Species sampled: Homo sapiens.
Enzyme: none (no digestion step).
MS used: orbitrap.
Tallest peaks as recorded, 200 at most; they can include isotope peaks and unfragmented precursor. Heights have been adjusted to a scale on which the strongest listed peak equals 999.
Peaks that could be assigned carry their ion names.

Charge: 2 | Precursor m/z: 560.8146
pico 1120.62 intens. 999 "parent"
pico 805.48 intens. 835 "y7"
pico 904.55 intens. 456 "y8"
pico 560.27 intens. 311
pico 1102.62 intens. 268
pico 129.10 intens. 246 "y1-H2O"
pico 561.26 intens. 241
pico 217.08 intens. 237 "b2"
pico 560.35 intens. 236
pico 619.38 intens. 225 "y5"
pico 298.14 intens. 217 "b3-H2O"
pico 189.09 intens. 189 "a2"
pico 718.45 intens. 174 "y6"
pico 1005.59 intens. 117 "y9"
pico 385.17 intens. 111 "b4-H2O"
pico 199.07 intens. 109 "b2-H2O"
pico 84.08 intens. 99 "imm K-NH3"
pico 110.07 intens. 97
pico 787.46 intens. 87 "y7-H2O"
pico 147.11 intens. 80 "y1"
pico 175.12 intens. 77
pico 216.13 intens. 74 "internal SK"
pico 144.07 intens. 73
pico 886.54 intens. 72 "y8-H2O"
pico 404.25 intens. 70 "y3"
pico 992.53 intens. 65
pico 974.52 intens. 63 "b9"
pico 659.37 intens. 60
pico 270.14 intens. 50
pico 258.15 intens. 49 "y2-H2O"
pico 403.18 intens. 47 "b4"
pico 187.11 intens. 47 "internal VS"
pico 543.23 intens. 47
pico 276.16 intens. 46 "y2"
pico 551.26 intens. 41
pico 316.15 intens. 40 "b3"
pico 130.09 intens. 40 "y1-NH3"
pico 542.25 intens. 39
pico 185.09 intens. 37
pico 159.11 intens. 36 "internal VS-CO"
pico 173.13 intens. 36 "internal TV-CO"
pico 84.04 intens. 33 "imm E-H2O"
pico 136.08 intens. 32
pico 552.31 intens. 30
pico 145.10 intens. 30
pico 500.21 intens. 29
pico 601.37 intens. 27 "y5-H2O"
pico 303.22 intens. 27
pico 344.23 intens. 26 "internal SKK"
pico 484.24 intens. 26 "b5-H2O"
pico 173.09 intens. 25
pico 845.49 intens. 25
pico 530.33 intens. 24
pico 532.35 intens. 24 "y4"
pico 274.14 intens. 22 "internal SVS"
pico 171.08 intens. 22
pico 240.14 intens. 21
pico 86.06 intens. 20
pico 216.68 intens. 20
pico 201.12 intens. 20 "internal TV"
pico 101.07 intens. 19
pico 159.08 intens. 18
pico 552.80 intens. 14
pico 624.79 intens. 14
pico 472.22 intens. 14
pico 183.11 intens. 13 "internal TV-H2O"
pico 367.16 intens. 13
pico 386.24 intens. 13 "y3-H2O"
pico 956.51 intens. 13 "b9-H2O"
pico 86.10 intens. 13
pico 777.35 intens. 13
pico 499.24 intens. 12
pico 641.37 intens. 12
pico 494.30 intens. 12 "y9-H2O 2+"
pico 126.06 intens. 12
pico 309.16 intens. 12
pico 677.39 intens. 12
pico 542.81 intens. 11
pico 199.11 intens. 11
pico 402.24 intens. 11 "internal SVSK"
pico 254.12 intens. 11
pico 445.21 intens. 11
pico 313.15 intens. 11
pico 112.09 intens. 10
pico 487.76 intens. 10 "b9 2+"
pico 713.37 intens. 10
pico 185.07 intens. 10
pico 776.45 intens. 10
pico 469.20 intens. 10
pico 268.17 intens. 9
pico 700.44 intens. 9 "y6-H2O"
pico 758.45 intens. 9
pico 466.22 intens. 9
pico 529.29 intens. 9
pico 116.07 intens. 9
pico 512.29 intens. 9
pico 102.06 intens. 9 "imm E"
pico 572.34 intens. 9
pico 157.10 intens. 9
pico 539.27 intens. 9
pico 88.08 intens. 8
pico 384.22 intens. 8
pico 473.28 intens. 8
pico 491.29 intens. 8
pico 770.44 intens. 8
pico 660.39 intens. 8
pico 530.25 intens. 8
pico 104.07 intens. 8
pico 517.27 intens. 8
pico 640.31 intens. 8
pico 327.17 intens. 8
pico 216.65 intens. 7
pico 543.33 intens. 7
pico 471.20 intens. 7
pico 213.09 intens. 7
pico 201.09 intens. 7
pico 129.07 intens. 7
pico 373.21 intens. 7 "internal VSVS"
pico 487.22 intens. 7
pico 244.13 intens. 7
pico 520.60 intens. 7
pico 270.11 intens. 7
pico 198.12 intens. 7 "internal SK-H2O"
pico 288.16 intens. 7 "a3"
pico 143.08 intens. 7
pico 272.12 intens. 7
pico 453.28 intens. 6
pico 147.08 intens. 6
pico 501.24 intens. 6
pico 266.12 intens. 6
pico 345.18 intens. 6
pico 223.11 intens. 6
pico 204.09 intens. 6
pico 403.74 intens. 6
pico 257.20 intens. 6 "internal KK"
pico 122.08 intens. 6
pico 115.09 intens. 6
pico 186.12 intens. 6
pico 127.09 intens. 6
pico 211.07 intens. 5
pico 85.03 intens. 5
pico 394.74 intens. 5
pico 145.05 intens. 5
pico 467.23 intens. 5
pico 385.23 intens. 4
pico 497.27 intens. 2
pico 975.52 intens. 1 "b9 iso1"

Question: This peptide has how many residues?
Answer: Length: 10 residues.

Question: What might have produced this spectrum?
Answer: DTVSVSKKEK - 0.99

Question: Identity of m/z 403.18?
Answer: The annotation at m/z 403.18 is b4, which stands for the first 4 residues (DTVS), charge 1+.